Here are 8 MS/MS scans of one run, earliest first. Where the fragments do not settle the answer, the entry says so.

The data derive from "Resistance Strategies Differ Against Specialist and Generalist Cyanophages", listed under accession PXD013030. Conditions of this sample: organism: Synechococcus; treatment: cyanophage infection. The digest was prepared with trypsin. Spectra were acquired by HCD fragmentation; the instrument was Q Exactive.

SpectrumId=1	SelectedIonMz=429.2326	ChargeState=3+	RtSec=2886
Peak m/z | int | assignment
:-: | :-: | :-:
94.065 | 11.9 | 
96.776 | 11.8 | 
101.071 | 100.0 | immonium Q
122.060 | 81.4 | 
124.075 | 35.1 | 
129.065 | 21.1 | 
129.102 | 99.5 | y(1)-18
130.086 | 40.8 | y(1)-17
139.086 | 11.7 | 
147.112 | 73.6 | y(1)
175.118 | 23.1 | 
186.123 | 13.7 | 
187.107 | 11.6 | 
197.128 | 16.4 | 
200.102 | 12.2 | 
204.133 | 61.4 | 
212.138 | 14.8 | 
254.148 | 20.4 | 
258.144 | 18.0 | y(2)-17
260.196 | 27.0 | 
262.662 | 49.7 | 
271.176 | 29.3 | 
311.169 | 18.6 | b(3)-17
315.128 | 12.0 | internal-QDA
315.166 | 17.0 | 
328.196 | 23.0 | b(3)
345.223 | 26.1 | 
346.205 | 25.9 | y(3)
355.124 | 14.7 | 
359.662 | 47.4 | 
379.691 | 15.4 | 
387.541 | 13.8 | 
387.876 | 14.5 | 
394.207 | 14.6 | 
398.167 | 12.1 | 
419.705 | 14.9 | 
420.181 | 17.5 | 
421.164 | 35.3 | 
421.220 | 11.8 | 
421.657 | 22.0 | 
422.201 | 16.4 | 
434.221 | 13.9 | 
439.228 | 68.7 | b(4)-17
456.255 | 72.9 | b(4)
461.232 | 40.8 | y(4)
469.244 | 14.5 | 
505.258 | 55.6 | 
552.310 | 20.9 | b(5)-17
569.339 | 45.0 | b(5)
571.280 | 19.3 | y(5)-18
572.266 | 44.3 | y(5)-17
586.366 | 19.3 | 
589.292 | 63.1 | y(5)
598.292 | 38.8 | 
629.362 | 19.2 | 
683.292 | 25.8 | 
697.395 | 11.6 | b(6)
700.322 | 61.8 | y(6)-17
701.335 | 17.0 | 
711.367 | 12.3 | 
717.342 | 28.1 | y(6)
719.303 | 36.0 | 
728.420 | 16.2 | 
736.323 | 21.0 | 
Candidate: KAQQIQQDAQK
Probability: 99%
Not ruled out: nothing close
Formula: C53H92N18O19
Bond coverage: 7 of 10
Neutral mass: 1284.676 Da

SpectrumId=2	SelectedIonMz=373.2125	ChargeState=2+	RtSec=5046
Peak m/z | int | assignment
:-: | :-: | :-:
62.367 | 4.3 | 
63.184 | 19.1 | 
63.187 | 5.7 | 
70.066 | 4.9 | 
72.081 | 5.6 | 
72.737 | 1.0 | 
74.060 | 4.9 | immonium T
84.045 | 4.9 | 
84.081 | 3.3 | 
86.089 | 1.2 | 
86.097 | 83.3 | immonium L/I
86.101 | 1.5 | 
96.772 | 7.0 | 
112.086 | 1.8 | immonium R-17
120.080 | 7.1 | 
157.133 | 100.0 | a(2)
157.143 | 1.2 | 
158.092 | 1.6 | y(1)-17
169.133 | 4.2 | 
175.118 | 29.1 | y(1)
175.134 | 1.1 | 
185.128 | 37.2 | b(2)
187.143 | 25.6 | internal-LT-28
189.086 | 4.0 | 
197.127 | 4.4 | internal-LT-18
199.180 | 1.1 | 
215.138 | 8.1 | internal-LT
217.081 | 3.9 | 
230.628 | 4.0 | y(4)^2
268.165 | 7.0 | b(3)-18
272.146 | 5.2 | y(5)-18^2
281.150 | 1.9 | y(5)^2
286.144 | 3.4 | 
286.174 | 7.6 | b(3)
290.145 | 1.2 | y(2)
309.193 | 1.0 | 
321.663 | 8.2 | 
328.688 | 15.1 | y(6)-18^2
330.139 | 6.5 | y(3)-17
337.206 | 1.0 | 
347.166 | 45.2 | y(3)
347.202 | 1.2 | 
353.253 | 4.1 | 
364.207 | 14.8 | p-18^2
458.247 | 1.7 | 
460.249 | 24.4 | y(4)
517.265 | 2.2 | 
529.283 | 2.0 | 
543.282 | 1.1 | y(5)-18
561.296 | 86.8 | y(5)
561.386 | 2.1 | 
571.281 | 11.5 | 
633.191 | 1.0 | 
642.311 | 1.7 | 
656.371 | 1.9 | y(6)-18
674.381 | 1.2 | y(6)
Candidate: ALTIGDR
Probability: 35%
Not ruled out: AITIGDR, 30%; AITLGDR, 30%
Mass alone cannot separate the I and L versions.
Neutral mass: 744.410 Da

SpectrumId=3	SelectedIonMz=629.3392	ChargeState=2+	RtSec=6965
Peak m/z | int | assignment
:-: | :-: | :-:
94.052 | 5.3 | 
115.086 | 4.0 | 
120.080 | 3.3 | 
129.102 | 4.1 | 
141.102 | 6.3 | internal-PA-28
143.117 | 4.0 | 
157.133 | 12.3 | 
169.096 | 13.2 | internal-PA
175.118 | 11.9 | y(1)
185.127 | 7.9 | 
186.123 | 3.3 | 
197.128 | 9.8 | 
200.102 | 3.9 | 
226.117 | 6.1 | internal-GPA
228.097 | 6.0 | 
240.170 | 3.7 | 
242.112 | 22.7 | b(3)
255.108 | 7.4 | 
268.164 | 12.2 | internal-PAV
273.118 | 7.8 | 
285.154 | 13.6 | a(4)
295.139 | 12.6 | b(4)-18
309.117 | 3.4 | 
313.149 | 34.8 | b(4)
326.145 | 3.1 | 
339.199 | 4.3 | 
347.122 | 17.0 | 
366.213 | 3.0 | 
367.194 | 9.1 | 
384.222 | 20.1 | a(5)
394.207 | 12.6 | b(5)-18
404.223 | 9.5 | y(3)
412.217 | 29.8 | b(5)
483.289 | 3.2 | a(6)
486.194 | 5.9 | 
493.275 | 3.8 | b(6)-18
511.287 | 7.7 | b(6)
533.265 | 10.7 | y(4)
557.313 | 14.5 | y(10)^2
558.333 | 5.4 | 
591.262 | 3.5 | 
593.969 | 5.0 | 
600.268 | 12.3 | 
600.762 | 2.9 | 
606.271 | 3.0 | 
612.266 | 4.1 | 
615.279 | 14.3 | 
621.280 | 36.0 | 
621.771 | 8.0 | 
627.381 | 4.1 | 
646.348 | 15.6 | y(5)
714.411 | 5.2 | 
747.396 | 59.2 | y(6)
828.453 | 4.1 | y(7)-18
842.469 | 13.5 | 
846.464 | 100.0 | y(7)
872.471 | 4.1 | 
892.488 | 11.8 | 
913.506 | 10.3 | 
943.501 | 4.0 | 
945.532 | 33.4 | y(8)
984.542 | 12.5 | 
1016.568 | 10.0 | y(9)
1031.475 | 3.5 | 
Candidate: SGPAVVTIETQR
Probability: 90%
Not ruled out: nothing close
Formula: C53H92N16O19
Bond coverage: 9 of 11
Neutral mass: 1256.664 Da

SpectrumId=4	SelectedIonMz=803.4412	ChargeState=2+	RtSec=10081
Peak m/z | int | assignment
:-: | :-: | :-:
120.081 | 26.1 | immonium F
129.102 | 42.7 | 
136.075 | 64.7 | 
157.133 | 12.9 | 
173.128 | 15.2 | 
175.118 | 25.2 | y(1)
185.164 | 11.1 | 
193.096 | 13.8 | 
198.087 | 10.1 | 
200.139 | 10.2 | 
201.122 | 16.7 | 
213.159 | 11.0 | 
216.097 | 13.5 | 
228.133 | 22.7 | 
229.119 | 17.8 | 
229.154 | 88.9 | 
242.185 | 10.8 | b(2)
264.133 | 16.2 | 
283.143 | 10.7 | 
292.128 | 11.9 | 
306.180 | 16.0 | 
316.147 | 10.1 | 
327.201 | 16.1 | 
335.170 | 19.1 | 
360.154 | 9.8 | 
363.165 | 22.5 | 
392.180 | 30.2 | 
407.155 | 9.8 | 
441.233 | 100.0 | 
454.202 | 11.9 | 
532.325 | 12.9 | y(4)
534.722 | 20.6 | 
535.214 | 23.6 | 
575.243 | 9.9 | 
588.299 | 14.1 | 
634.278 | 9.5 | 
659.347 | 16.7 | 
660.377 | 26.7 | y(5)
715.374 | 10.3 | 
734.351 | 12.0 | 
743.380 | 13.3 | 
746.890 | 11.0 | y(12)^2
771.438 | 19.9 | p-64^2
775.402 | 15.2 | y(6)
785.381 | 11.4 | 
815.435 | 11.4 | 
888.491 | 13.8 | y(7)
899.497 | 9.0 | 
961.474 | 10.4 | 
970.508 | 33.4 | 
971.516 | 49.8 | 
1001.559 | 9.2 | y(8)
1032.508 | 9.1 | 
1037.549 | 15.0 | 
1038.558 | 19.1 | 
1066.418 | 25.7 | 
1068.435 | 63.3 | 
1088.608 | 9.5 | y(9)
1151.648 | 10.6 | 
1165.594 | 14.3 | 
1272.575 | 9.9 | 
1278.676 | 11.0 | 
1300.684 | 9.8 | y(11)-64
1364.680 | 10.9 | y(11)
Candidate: LKEM(+15.99)SLLDQPFIR
Probability: 90%
Not ruled out: nothing close
Formula: C72H120N18O21S
Bond coverage: 9 of 12
Neutral mass: 1604.868 Da

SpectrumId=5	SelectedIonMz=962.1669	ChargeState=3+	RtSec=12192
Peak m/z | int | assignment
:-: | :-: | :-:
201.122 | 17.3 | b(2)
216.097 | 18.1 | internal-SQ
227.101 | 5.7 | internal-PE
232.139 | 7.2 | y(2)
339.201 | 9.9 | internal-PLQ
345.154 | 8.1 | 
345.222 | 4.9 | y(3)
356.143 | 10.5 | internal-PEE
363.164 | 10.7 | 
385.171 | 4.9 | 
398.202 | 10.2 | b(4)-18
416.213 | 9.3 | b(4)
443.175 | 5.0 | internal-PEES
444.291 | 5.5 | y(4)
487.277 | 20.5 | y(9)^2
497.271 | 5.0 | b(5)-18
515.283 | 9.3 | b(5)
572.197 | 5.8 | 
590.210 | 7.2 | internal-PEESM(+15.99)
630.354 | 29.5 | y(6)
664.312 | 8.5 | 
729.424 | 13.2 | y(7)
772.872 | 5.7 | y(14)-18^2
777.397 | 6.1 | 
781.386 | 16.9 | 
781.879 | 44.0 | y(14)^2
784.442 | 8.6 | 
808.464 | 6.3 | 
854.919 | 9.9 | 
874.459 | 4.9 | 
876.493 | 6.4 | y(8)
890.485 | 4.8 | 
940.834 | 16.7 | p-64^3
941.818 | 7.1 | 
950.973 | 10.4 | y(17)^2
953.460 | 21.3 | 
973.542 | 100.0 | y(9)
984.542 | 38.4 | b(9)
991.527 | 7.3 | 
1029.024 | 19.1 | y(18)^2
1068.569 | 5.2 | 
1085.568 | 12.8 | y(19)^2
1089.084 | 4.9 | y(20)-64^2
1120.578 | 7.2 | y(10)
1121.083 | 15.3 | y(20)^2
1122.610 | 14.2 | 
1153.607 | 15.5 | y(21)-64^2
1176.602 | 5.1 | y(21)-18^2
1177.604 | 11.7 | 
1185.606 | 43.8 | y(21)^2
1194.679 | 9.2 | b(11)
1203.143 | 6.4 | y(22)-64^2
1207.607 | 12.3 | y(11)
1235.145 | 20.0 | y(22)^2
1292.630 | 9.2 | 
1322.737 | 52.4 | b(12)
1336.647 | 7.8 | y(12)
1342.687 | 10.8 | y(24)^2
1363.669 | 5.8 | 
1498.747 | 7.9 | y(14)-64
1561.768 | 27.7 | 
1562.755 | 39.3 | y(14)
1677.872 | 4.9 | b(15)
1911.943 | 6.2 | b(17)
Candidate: SLSQVEALRPLQPEESM(+15.99)PFVGEVLGR
Probability: 99%
Not ruled out: nothing close
Formula: C126H206N34O41S
Bond coverage: 19 of 25
Neutral mass: 2883.479 Da

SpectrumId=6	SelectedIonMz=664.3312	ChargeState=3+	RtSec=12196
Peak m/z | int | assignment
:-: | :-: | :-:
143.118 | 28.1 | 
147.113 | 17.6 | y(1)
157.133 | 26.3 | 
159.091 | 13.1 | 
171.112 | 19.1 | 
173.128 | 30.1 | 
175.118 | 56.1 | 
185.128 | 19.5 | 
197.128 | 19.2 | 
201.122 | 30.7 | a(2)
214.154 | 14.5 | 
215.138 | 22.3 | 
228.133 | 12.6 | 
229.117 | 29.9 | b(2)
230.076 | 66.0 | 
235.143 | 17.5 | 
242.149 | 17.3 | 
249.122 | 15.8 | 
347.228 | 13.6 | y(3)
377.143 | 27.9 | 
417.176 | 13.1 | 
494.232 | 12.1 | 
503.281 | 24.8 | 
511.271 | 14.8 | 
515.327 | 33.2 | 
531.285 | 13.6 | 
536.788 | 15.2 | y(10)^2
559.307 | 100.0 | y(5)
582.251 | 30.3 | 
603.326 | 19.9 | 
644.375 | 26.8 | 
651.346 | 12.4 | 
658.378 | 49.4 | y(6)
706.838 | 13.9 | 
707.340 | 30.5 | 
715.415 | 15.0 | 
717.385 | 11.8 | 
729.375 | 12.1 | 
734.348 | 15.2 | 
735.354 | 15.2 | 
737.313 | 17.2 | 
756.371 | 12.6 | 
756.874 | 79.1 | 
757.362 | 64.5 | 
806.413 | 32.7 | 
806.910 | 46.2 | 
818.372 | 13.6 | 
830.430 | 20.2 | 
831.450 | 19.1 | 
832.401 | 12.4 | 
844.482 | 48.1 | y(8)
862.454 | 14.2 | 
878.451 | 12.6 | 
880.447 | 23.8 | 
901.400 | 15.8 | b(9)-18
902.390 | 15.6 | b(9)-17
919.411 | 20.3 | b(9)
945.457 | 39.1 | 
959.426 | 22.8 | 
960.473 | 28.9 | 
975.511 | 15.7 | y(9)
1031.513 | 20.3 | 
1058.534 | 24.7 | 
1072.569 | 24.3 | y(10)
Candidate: LDGFDLGNSPMSVVPDTVK
Probability: 90%
Not ruled out: nothing close
Formula: C87H139N21O30S
Bond coverage: 8 of 18
Neutral mass: 1989.972 Da

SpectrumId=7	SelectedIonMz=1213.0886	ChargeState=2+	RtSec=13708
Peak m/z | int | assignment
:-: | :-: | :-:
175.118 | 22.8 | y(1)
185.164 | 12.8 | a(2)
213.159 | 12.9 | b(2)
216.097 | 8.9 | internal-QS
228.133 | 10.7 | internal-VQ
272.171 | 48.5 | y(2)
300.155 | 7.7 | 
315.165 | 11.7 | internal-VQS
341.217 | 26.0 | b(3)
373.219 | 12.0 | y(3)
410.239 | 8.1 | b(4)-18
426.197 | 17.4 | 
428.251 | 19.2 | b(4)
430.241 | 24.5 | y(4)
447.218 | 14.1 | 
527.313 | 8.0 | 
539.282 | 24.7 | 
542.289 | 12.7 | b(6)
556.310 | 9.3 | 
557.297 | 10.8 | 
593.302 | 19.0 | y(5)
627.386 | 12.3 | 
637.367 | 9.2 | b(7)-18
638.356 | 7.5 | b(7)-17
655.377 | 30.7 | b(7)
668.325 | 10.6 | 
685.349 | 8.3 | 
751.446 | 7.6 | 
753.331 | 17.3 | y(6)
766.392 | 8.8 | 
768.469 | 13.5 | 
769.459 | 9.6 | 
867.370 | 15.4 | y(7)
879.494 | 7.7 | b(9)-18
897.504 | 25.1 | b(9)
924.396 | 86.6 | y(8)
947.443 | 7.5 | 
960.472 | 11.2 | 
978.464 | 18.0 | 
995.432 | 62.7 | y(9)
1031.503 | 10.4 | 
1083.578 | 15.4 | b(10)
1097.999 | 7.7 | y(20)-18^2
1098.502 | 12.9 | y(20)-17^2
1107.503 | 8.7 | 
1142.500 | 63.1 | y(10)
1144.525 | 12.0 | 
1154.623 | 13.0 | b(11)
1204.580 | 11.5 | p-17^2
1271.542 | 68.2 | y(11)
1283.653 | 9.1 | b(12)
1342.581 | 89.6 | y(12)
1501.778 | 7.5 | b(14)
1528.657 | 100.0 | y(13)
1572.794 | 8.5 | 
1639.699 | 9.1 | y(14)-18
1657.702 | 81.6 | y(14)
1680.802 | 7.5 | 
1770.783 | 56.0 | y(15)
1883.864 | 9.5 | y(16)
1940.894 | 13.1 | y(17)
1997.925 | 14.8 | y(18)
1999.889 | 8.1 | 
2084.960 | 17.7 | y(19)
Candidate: LVQSGGLLEWAEFAGNC(+57.02)YGTPR
Probability: 90%
Not ruled out: nothing close
Formula: C108H161N29O33S
Bond coverage: 20 of 21
Neutral mass: 2424.163 Da

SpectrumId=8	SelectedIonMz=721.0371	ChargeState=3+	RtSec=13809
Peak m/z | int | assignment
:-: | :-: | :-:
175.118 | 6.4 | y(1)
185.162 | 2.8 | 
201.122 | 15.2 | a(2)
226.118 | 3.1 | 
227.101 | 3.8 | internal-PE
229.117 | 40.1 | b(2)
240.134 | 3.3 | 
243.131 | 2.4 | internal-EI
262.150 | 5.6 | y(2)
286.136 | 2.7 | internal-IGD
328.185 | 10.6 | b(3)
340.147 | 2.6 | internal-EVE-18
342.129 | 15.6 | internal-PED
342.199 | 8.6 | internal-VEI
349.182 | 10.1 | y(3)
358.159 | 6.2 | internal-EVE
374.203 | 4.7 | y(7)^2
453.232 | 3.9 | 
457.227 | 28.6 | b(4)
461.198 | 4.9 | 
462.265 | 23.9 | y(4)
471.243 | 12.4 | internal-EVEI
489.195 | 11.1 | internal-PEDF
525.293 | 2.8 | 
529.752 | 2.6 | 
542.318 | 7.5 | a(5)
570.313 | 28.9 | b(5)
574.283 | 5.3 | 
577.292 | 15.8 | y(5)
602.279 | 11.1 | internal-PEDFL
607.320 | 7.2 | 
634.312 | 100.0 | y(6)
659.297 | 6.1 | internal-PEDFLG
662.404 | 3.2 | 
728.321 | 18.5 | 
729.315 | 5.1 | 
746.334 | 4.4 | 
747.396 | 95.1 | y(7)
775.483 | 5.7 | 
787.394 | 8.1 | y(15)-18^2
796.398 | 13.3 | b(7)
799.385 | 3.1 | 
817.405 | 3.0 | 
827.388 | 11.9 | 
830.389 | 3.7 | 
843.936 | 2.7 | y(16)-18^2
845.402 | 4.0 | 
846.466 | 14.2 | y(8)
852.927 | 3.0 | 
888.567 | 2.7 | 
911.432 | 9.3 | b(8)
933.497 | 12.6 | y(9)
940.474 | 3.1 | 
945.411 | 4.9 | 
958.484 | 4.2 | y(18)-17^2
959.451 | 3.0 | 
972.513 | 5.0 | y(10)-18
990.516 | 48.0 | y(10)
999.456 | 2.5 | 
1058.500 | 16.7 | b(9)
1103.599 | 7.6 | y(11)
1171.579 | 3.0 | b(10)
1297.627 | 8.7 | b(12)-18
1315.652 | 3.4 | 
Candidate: VEVEIPEDFLGSVIGDLSSR
Probability: 99%
Not ruled out: nothing close
Formula: C95H153N23O34
Bond coverage: 17 of 19
Neutral mass: 2160.089 Da